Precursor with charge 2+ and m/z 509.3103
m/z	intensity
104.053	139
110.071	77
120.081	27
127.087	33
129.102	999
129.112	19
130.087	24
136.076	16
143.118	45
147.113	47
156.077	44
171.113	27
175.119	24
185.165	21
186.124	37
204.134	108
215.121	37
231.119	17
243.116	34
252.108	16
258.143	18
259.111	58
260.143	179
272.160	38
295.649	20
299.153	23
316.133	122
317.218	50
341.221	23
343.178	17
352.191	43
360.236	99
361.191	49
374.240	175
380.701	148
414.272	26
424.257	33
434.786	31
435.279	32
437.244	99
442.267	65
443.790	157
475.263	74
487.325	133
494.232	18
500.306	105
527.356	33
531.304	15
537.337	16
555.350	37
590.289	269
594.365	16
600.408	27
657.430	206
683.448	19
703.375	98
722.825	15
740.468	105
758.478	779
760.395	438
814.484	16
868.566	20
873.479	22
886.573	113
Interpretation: MKTGIIGLGK (99%)
Modifications: none
Molecular formula: C45H84N12O12S
Error: +0.8 ppm
Matched intensity: 63%
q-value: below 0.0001
Protein: Pyrroline-5-carboxylate reductase (proC, B2UP30)
Taxon: Akkermansia muciniphila
Precursor neutral mass: 1016.606 Da
Ion assignments: y1 147.113 | y2 204.134 | y3 317.218 | y4 374.240 | y5 487.325 | y6 600.408 | y7 657.430 | y8 758.478 | y9 886.573 | y9^2+ 443.790 | b2 260.143 | b3 361.191 | b8 814.484 | y1-H2O 129.102 | y1-NH3 130.087 | y2-H2O 186.124 | y8-H2O 740.468 | y9-H2O 868.566 | y9-H2O^2+ 434.786 | y9-NH3^2+ 435.279 | b2-NH3 243.116 | b3-H2O 343.178 | precursor-H2O^2+ 500.306 | internal GI-CO 143.118 | internal GI 171.113 | internal TGI 272.160 | internal GIIG 341.221 | imm(M) 104.053

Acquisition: Species of origin: Akkermansia muciniphila ATCC BAA-835. Sample details: strain: MucT (ATCC BAA-835); material: cells; medium: basal medium; treatment: vehicle control; time: 12 h. Digestion protease: trypsin. The fragmentation method was HCD, and the measurements were made on Orbitrap Exploris 480.